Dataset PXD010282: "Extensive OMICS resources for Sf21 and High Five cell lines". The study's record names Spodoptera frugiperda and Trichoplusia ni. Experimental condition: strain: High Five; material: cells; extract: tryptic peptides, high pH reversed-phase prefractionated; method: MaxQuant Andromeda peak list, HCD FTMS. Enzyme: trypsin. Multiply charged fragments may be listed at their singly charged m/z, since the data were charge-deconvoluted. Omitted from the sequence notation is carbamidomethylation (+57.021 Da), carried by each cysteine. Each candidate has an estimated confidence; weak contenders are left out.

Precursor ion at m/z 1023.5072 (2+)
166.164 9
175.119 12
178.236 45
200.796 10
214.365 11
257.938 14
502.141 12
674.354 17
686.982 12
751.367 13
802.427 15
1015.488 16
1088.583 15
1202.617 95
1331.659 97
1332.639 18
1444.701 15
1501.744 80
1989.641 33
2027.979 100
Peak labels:
175.119,y1
674.354,y6
802.427,y7
1088.583,y10
1202.617,y12
1331.659,y13
1501.744,y15
Possible identities:
1) QSSLEGIEGGASQKGEELAR, 0.90
Modified residues: none
Molecular formula: C83H140N26O34
Matched intensity: 52%
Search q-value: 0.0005
Protein match: Ecotropic viral integration site 5 ortholog isoform X1 (LOC113495583, A0A7E5VPF0)